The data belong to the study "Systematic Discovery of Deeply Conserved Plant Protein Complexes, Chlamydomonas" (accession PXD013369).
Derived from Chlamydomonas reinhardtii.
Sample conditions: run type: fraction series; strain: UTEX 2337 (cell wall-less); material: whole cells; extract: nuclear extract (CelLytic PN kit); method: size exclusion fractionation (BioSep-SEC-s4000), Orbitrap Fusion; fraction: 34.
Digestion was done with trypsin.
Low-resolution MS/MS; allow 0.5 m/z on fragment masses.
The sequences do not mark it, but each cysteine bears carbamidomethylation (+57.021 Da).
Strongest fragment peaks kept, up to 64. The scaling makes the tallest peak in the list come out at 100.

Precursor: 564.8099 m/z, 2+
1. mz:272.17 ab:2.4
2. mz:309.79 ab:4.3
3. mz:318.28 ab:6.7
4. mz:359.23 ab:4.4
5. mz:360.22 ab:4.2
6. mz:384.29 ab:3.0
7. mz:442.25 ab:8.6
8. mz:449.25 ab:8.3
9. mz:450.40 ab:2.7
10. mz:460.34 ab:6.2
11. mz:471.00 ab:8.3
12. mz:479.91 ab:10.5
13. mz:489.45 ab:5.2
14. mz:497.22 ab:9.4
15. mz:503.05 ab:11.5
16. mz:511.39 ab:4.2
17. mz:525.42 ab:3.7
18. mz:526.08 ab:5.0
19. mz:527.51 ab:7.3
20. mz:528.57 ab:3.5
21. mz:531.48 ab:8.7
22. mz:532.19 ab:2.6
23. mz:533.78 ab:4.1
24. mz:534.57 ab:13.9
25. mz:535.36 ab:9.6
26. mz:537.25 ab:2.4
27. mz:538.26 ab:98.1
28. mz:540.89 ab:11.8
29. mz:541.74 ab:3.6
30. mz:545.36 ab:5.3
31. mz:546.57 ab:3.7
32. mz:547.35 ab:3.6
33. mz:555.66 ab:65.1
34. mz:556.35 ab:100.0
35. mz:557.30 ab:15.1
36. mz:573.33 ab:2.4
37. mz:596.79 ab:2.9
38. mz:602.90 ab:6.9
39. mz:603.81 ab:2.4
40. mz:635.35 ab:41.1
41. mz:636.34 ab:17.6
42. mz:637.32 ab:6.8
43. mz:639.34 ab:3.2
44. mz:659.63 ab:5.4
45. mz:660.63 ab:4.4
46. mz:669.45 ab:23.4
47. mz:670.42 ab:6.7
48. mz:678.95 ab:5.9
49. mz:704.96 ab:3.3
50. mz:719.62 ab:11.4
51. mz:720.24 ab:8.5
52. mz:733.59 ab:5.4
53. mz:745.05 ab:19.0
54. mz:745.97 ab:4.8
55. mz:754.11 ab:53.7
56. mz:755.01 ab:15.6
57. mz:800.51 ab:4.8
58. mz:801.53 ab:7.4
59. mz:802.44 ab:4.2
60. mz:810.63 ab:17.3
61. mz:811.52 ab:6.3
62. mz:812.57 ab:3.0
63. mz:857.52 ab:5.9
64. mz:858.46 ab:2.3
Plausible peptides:
1. LGTGMLPVQGR (confident, 99%)
Modifications: none; Intensity explained: 33%; Cleavages seen: 5 of 10; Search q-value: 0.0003; Protein: Argonaute-like protein (CHLRE_04g214250v5, A0A2K3DTU5); Residues: 588-598; Taxon: Chlamydomonas reinhardtii; Order not shown by the fragments: L1-G2, P7-R11
Fragment annotation:
1. mz:272.17 ab:2.4 = b3
2. mz:309.79 ab:4.3 = n/a
3. mz:318.28 ab:6.7 = n/a
4. mz:359.23 ab:4.4 = n/a
5. mz:360.22 ab:4.2 = n/a
6. mz:384.29 ab:3.0 = n/a
7. mz:442.25 ab:8.6 = b5-H2O or y4-NH3
8. mz:449.25 ab:8.3 = n/a
9. mz:450.40 ab:2.7 = n/a
10. mz:460.34 ab:6.2 = b5
11. mz:471.00 ab:8.3 = y9-H2O^2+
12. mz:479.91 ab:10.5 = y9^2+
13. mz:489.45 ab:5.2 = n/a
14. mz:497.22 ab:9.4 = n/a
15. mz:503.05 ab:11.5 = n/a
16. mz:511.39 ab:4.2 = n/a
17. mz:525.42 ab:3.7 = n/a
18. mz:526.08 ab:5.0 = n/a
19. mz:527.51 ab:7.3 = n/a
20. mz:528.57 ab:3.5 = n/a
21. mz:531.48 ab:8.7 = n/a
22. mz:532.19 ab:2.6 = n/a
23. mz:533.78 ab:4.1 = n/a
24. mz:534.57 ab:13.9 = n/a
25. mz:535.36 ab:9.6 = n/a
26. mz:537.25 ab:2.4 = n/a
27. mz:538.26 ab:98.1 = n/a
28. mz:540.89 ab:11.8 = n/a
29. mz:541.74 ab:3.6 = n/a
30. mz:545.36 ab:5.3 = n/a
31. mz:546.57 ab:3.7 = n/a
32. mz:547.35 ab:3.6 = n/a
33. mz:555.66 ab:65.1 = precursor-H2O^2+
34. mz:556.35 ab:100.0 = y5
35. mz:557.30 ab:15.1 = y5 13C
36. mz:573.33 ab:2.4 = b6
37. mz:596.79 ab:2.9 = n/a
38. mz:602.90 ab:6.9 = n/a
39. mz:603.81 ab:2.4 = n/a
40. mz:635.35 ab:41.1 = n/a
41. mz:636.34 ab:17.6 = n/a
42. mz:637.32 ab:6.8 = n/a
43. mz:639.34 ab:3.2 = n/a
44. mz:659.63 ab:5.4 = n/a
45. mz:660.63 ab:4.4 = n/a
46. mz:669.45 ab:23.4 = y6
47. mz:670.42 ab:6.7 = n/a
48. mz:678.95 ab:5.9 = n/a
49. mz:704.96 ab:3.3 = n/a
50. mz:719.62 ab:11.4 = n/a
51. mz:720.24 ab:8.5 = n/a
52. mz:733.59 ab:5.4 = n/a
53. mz:745.05 ab:19.0 = n/a
54. mz:745.97 ab:4.8 = n/a
55. mz:754.11 ab:53.7 = n/a
56. mz:755.01 ab:15.6 = n/a
57. mz:800.51 ab:4.8 = y7
58. mz:801.53 ab:7.4 = n/a
59. mz:802.44 ab:4.2 = n/a
60. mz:810.63 ab:17.3 = n/a
61. mz:811.52 ab:6.3 = n/a
62. mz:812.57 ab:3.0 = n/a
63. mz:857.52 ab:5.9 = y8
64. mz:858.46 ab:2.3 = y8 13C